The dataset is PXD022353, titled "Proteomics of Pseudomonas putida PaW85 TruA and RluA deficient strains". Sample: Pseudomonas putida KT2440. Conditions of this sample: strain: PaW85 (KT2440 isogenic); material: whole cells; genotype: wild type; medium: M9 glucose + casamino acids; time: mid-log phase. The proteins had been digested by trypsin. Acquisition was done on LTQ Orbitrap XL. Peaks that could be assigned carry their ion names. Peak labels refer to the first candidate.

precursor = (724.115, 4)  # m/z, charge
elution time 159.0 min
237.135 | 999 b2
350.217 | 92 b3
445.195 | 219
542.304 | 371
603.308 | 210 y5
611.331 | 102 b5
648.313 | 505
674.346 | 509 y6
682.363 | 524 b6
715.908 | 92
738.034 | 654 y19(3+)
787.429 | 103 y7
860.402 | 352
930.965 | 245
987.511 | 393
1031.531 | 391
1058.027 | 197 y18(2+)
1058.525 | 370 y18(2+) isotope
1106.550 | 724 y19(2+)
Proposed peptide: VHINFAPPVTEYHEDTKQLAAEIDR
Reliability: 0.90
Mods: none
Molecular formula: C129H197N35O41
Matched intensity: 64%
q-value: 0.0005
Measured neutral mass: 2892.431 Da
Residues whose order the peaks leave open: V1-H2, N4-F5, P8-Q18, A21-R25